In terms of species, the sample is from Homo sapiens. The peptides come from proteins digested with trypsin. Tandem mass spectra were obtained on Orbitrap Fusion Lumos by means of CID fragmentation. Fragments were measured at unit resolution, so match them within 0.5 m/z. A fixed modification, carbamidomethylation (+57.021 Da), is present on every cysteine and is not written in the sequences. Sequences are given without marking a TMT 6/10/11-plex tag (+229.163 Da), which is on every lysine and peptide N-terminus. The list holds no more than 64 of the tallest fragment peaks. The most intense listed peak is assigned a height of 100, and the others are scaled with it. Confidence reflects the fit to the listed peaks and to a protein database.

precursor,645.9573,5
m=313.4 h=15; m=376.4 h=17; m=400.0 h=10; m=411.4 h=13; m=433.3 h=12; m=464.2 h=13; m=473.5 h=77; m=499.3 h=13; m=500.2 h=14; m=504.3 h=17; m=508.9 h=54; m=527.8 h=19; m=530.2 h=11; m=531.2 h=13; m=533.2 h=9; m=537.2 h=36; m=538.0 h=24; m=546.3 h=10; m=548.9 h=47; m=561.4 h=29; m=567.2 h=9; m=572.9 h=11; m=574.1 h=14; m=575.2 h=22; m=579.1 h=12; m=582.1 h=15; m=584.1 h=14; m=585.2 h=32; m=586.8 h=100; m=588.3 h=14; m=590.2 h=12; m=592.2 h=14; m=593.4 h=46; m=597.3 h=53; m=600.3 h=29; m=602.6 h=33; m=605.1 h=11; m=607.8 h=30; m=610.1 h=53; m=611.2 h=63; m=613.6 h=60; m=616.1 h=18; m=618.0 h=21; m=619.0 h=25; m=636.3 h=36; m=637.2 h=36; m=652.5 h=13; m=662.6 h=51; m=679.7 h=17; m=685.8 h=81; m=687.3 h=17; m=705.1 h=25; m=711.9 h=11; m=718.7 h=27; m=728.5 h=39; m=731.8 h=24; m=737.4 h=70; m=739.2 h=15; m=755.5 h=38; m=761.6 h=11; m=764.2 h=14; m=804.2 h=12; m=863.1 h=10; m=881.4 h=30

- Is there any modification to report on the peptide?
  Yes, record phosphorylation on S22.

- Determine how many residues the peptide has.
  Peptide length = 24 residues.

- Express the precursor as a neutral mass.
  Result 3224.750 Da; calc: (m/z − 1.00728) × 5.

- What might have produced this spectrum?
  QVETEEAGVVTTATASVNLKVS[Phospho]PK
P(correct): 0.99

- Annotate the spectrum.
  376.4 y1 | 473.5 y2 | 662.6 y7++ | 585.2 y12+++ | 687.3 b4 | 737.4 b12++

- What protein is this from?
  PC4 and SFRS1-interacting protein (PSIP1, O75475), residues 156 to 179.

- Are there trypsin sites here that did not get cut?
  1, C-terminal to K20.

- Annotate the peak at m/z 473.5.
  The signal at m/z 473.5 is annotated y2: the last 2 residues (PK), charge 1+.

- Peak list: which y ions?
  y1, y2, y7 and y12.